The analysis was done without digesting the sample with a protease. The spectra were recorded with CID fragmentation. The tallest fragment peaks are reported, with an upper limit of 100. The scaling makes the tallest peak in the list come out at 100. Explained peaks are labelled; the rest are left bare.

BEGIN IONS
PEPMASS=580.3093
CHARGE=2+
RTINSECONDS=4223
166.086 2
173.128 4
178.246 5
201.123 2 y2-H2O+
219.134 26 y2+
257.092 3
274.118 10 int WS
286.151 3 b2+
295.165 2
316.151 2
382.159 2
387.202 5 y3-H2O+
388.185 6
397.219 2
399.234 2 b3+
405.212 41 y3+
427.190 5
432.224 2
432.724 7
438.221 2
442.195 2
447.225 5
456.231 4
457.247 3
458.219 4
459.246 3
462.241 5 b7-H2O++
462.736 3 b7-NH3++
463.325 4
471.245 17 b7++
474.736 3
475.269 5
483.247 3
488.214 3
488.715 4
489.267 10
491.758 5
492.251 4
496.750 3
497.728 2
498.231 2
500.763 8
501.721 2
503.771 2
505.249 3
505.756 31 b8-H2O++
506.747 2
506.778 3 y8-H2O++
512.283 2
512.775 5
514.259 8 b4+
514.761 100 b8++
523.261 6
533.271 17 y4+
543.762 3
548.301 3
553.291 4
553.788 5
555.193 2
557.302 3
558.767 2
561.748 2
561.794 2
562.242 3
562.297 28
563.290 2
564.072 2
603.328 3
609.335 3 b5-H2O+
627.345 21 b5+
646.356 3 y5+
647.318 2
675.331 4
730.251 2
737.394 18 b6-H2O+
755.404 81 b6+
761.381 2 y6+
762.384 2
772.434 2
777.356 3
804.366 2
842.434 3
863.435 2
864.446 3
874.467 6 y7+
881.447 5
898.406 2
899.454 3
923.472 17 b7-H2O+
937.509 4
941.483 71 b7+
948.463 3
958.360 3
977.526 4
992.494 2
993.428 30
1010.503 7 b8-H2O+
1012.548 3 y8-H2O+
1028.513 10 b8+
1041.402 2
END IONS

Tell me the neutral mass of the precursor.
1158.604 Da, from (m/z − 1.00728) × 2.

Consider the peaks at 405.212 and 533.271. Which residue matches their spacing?
The residue matching the gap of 128.059 is glutamine (Q), residue mass 128.059.

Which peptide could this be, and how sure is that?
ERLDLQWSL (99%)